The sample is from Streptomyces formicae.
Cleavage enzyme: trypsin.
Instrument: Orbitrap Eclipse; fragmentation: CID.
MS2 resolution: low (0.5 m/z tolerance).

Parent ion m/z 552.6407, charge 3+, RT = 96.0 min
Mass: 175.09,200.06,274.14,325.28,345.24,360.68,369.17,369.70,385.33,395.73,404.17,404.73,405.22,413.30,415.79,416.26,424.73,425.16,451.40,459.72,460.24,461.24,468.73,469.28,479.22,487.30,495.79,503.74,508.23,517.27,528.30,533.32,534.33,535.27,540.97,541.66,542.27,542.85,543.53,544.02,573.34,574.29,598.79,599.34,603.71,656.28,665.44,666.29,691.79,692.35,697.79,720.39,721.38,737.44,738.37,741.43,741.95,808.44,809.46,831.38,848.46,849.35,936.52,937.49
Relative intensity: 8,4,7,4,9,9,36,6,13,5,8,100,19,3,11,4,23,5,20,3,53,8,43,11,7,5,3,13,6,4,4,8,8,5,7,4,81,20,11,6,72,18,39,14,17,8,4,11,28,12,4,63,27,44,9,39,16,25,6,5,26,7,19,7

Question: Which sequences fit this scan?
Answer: (+304.21)-VFDAAQFIDAVR
Probability: 99%

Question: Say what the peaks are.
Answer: 175.09 = y1 | 274.14 = y2 | 345.24 = y3 | 360.68 = y6 2+ | 369.17 = b4 2+ | 404.17 = b1 | 404.73 = b5 2+ | 415.79 = y7-H2O 2+ | 424.73 = y7 2+ | 451.40 = y8-H2O 2+ | 460.24 = y4 | 461.24 = y4 M+1 | 468.73 = b6 2+ | 495.79 = y9 2+ | 542.27 = b7 2+ | 573.34 = y5 | 574.29 = y5 M+1 | 598.79 = b8 2+ | 656.28 = b9 2+ | 666.29 = b3 | 691.79 = b10 2+ | 720.39 = y6 | 721.38 = y6 M+1 | 737.44 = b4 | 738.37 = b4 M+1 | 741.43 = b11 2+ | 808.44 = b5 | 809.46 = b5 M+1 | 848.46 = y7 | 849.35 = y7 M+1 | 936.52 = b6 | 937.49 = b6 M+1

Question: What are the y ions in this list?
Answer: y1, y2, y3, y4, y5, y6, y7 and y9.

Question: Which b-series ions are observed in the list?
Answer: b1, b3, b4, b5, b6, b7, b8, b9, b10 and b11.